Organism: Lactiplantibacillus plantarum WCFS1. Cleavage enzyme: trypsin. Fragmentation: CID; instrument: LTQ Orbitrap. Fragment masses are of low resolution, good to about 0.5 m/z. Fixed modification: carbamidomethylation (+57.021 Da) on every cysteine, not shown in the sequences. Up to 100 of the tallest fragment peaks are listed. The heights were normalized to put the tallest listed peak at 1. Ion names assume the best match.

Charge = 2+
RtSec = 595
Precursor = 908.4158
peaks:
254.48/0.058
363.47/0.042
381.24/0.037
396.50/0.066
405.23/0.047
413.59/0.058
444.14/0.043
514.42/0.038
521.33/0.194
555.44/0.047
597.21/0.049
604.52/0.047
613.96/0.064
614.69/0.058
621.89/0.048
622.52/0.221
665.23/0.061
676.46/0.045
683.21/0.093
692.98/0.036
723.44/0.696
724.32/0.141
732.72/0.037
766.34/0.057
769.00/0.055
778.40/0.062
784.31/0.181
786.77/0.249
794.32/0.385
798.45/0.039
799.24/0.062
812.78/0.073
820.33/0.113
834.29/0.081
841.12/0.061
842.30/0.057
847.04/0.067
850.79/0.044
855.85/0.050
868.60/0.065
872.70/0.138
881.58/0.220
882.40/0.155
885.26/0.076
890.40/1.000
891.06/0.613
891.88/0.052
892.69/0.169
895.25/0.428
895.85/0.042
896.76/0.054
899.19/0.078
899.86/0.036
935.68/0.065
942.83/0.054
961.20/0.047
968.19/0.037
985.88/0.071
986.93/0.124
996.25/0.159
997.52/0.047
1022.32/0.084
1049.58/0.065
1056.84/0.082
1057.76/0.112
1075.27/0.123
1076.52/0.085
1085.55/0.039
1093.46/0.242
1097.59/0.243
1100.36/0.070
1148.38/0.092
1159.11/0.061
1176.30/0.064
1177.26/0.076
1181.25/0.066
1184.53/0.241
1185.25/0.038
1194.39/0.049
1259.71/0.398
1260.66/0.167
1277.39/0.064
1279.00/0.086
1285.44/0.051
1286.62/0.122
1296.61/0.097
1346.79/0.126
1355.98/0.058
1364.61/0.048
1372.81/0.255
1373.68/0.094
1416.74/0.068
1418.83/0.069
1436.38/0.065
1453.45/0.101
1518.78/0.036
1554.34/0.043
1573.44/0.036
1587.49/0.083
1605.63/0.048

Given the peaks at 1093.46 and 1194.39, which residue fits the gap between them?
The step is 100.93; threonine (T) has residue mass 101.05 and matches it.

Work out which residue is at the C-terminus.
Arginine (R).

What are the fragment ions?
444.14 (b4), 521.33 (y5), 622.52 (y6), 723.44 (y7), 724.32 (y7 isotope), 786.77 (y16 2+), 794.32 (y8), 820.33 (b8), 895.25 (y9), 1022.32 (b10), 1093.46 (b11), 1097.59 (y11), 1184.53 (y12), 1194.39 (b12), 1364.61 (b14-H2O), 1372.81 (y14), 1373.68 (y14 isotope), 1453.45 (b15)

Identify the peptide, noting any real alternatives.
DQAESTSTTTATTSATSR 0.99